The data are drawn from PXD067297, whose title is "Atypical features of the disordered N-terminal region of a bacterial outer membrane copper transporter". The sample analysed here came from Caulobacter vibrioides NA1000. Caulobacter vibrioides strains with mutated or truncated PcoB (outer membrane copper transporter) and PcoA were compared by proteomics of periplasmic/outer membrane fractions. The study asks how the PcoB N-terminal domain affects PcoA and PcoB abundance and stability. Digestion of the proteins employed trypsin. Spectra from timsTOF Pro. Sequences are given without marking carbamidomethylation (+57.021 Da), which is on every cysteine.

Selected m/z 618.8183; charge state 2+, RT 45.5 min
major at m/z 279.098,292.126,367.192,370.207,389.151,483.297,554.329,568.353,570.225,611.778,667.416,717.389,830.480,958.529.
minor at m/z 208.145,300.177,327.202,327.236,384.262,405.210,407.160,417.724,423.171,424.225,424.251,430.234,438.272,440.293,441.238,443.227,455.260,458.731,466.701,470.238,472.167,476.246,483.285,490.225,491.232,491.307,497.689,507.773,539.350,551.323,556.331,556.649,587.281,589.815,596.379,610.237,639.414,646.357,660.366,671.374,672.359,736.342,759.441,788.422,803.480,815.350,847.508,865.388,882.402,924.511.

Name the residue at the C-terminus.
Glutamate, symbol E.

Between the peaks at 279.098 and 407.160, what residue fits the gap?
The residue mass of glutamine (Q) is 128.059, which matches the gap of 128.062.

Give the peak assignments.
279.098	y2
370.207	internal AAVQ
389.151	y3-H2O
407.160	y3
423.171	internal YQM
483.297	b5
554.329	b6
570.225	y4
639.414	a7
667.416	b7
736.342	y6-H2O
830.480	b8
865.388	y7-NH3
882.402	y7
958.529	b9

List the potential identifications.
LAAVQALYQME - 99%

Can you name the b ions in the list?
b5, b6, b7, b8 and b9.